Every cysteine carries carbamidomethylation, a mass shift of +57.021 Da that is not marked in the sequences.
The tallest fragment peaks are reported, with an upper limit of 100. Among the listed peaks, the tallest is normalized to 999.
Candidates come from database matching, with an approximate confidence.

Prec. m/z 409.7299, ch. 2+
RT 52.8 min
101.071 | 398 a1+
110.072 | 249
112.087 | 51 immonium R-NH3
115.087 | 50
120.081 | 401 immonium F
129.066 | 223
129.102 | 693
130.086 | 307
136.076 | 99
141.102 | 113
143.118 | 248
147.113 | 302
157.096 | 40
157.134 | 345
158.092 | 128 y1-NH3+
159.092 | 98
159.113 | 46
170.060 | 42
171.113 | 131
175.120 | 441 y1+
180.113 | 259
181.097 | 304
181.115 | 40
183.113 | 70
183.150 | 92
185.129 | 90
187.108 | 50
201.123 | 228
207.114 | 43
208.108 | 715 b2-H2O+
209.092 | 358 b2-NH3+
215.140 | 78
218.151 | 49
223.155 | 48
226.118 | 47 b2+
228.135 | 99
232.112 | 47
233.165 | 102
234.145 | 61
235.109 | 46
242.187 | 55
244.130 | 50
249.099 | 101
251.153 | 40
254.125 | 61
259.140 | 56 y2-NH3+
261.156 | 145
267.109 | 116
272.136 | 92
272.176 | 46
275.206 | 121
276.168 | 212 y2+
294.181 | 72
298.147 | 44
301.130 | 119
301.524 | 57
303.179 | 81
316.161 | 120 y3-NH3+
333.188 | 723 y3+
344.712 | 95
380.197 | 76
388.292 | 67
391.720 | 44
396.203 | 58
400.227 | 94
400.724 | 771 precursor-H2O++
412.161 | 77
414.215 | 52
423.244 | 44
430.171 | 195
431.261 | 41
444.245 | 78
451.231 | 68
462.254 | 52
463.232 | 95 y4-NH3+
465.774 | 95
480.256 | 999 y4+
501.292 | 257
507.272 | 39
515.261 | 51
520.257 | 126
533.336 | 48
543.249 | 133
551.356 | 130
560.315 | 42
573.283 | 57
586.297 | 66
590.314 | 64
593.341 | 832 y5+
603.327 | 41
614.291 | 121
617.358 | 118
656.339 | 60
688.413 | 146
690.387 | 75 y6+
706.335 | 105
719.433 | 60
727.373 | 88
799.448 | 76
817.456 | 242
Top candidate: QPIFGTR (prob. 99%)
Mods: none
Molecular formula: C37H59N11O10
Calculated mass: 817.4446 Da
Precursor mass error: +0.7 ppm
Explained intensity: 41%
Bond coverage: 6 of 6
Stretches of unproven order: none

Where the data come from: Sample: Dreissena rostriformis bugensis. Quagga mussels (Dreissena bugensis) were exposed for nine days to microplastic particles of polyamide, polyethylene terephthalate, polystyrene or polylactic acid, or to ground mussel shell as a natural particle control. Behaviour, antioxidant enzyme activity and the digestive gland proteome were compared between exposure groups. Sample details: material: digestive gland. The proteins were cleaved with trypsin. For these measurements the instrument was Q Exactive HF-X.